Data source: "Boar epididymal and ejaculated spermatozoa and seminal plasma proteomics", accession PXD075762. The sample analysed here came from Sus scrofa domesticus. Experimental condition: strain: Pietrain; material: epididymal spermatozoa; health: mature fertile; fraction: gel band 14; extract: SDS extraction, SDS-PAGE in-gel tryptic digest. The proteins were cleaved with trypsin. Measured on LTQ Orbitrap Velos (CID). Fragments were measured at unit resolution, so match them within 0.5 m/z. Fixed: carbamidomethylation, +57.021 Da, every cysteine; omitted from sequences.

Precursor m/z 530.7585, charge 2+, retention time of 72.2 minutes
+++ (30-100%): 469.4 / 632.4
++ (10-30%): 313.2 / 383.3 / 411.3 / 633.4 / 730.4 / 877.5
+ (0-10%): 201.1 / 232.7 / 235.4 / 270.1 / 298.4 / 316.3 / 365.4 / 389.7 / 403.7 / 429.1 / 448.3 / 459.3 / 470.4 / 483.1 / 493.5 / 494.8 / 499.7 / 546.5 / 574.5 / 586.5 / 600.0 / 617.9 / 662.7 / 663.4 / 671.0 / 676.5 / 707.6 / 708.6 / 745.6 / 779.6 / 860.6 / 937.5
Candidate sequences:
  EADLYRFF - 99%
PTMs: none | Elemental formula: C51H69N11O14 | Monoisotopic mass: 1059.5025 Da | Precursor error: -0.1 ppm | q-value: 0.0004 | Precursor neutral mass: 1059.502 Da | Order taken from the database: E1-A2
Matched peaks: b2 (201.1), y2 (313.2), b3 (316.3), b4-H2O (411.3), y3 (469.4), y3 iso1 (470.4), b5-H2O (574.5), y4 (632.4), y4 iso1 (633.4), b6-H2O (730.4), y5 (745.6), y6 (860.6), b7-H2O (877.5)